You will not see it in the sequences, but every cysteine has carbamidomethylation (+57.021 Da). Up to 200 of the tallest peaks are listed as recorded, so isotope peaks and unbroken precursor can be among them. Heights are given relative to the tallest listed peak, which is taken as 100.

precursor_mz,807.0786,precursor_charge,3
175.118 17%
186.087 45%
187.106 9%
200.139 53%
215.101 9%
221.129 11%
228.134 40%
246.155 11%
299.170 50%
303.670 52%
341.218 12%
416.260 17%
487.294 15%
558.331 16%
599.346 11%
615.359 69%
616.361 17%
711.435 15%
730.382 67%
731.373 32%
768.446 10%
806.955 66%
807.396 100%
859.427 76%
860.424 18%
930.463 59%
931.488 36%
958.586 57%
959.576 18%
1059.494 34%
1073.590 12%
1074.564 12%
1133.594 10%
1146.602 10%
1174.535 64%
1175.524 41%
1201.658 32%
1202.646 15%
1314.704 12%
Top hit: NLLKELGYTNVDEAEDGAAGLAR
Match confidence: secure
Modified residues: none
Elemental formula: C103H167N29O38
Theoretical neutral mass: 2418.2027 Da
Bonds covered: 16 of 22
Order not shown by the fragments: N1-L2, K4-L6, Y8-N10, G20-L21
Ions assigned:
  175.12 y1
  187.11 internal-VD-CO
  200.14 a2
  215.10 internal-VD
  228.13 b2
  246.16 y2
  341.22 b3
  416.26 y4
  487.29 y5
  558.33 y6
  615.36 y7
  616.36 y7 iso1
  711.44 b6
  730.38 y8
  768.45 b7
  859.43 y9
  860.42 y9 iso1
  930.46 y10
  1059.49 y11
  1146.60 b10
  1174.54 y12

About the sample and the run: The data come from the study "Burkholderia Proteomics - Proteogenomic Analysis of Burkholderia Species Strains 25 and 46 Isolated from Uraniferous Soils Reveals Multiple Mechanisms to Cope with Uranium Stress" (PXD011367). The sample was sourced from Burkholderia sp. H5.7(2011). Sample conditions: strain: SRS-46; genome: SAMN08567954; material: cells; treatment: untreated (no uranium); dose: 0 µM uranium; time: 1 day; medium: 4 M medium with 0.04% yeast extract. Protein cleavage by trypsin. The peptides were measured on Q Exactive.